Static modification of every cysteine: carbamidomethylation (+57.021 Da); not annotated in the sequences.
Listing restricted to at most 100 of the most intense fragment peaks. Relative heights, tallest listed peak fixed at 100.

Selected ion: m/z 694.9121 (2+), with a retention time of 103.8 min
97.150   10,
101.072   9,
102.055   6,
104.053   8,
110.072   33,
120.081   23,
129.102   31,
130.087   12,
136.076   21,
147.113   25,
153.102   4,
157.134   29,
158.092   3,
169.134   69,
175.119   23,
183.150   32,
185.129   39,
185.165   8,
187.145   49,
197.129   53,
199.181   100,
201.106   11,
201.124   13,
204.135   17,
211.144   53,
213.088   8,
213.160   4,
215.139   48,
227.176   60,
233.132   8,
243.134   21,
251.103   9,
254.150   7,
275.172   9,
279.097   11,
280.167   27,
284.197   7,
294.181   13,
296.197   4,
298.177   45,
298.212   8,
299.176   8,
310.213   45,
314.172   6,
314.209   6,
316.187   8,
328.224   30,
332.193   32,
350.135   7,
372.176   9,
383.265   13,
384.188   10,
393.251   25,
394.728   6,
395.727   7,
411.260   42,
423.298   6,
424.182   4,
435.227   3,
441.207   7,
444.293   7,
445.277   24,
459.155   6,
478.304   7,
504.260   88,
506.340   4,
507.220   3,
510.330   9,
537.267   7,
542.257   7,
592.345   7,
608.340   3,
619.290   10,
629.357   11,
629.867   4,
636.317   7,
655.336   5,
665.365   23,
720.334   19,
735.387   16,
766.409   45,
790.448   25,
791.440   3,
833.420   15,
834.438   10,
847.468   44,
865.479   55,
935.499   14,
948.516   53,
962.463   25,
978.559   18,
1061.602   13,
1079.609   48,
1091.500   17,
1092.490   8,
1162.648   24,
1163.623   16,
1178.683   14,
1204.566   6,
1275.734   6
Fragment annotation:
m/z 129.102: y1-H2O
m/z 130.087: y1-NH3
m/z 136.076: Imm-Y
m/z 147.113: y1
m/z 183.150: a2
m/z 204.135: y2
m/z 211.144: b2
m/z 275.172: y3
m/z 280.167: int. PVT-H2O
m/z 296.197: int. VTI-H2O
m/z 298.177: int. PVT
m/z 310.213: b3
m/z 314.209: int. VTI
m/z 332.193: y4
m/z 383.265: a4
m/z 393.251: b4-H2O
m/z 411.260: b4
m/z 435.227: int. TGYL
m/z 445.277: y5
m/z 510.330: int. PVTIV
m/z 608.340: y6
m/z 665.365: y7
m/z 766.409: y8
m/z 847.468: y9-H2O
m/z 865.479: y9
m/z 978.559: y10
m/z 1061.602: y11-H2O
m/z 1079.609: y11
m/z 1178.683: y12
m/z 1275.734: y13
ID: IPVTIVTGYLGAGK (prob. 99%)
Calculated monoisotopic mass: 1387.8075 Da
Precursor mass error: +1.5 ppm
Explained intensity: 38%
Bonds covered: 13 of 13
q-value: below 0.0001
Taxon: Mus musculus
Order not fixed by the main ion series: none

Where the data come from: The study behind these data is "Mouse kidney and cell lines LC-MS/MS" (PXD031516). The sample was sourced from Mus musculus. Recorded for this sample: genotype: wild type. Cleaved with trypsin. The fragments were produced by HCD.